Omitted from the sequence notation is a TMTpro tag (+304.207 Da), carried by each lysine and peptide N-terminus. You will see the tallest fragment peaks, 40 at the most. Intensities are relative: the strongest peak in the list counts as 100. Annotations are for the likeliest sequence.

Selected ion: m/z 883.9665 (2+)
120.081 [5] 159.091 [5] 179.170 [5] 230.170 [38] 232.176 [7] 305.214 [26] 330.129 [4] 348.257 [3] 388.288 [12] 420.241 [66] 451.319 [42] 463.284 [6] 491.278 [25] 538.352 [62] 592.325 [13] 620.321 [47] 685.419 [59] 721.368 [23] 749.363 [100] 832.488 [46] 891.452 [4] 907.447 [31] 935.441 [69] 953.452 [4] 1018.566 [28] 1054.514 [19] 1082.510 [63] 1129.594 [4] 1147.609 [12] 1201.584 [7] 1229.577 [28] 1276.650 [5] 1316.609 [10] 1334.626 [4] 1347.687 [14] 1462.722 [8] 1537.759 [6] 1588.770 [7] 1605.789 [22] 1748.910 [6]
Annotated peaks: 451.32 y1 +K; 538.35 y2 +S; 685.42 y3 +F; 832.49 y4 +F; 1018.57 y5 +W; 1147.61 y6 +E; 1276.65 y7 +E; 1347.69 y8 +A; 420.24 b1 +D; 491.28 b2 +A; 620.32 b3 +E; 749.36 b4 +E; 935.44 b5 +W; 1082.51 b6 +F; 1229.58 b7 +F; 1316.61 b8 +S; 1129.59 y6-H2O; 463.28 a2; 592.33 a3; 721.37 a4; 907.45 a5; 1054.51 a6; 1201.58 a7; 330.13 internal-AEE; 120.08 F immonium; 159.09 W immonium; 305.21 whole tag
Top candidate: DAEEWFFSK
Certainty: 99%
Not ruled out: none in contention
Modified residues: only the fixed ones | Elemental formula: C71[13C]14H121N13[15N]4O23 | Calculated monoisotopic mass: 1765.9172 Da | Protein: Keratin, type I cytoskeletal 14 (Krt14, Q61781) | Residues: 307-315 | Species: Mus musculus | Precursor neutral mass: 1765.918 Da | Residues whose order the peaks leave open: none

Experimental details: Species: Mus musculus. The proteins had been digested by trypsin. Which instrument? Orbitrap Fusion Lumos.